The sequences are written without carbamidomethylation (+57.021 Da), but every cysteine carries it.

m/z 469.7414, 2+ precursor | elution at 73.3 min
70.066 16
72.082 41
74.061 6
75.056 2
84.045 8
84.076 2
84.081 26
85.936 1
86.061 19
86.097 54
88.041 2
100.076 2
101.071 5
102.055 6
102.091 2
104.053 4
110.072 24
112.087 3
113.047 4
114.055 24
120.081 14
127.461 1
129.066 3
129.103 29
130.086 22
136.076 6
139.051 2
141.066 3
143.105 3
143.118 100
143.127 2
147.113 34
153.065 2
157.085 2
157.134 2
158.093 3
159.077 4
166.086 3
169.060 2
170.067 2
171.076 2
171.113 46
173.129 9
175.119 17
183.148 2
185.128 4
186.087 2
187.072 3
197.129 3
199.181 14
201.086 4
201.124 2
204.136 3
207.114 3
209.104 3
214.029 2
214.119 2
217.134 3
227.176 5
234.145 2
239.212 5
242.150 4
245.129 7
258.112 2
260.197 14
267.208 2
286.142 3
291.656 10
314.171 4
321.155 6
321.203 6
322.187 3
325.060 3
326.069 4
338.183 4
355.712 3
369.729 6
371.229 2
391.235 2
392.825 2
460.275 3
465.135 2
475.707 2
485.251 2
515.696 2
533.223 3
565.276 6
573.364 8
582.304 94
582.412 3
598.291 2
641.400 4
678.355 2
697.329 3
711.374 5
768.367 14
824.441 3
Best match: AVADPFYR (confidence 99%)
Modified residues: none; Chemical formula: C44H63N11O12; Theoretical neutral mass: 937.4658 Da; Error: +2.6 ppm; Share of listed intensity explained: 47%; Neutral mass: 937.468 Da
Annotation:
m/z 143.118: a2
m/z 582.304: y4
m/z 171.113: b2
m/z 72.082: Imm-V
m/z 175.119: y1
m/z 70.066: Imm-P
m/z 120.081: Imm-F
m/z 768.367: y6
m/z 291.656: y4^2
m/z 245.129: internal PF
m/z 136.076: Imm-Y
m/z 565.276: y4-NH3
m/z 321.155: y2-NH3
m/z 338.183: y2
m/z 159.077: internal AD-CO
m/z 242.150: b3
m/z 217.134: internal PF-CO
m/z 697.329: y5
m/z 187.072: internal AD
m/z 286.142: internal VAD
m/z 158.093: y1-NH3
m/z 112.087: Imm-R-NH3
m/z 88.041: Imm-D
m/z 485.251: y3

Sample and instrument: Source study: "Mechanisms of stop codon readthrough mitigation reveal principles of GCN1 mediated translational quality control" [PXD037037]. Species listed for the study: Caenorhabditis elegans and Homo sapiens. Digestion protease: trypsin. Instrument = Q Exactive HF; fragmentation = HCD.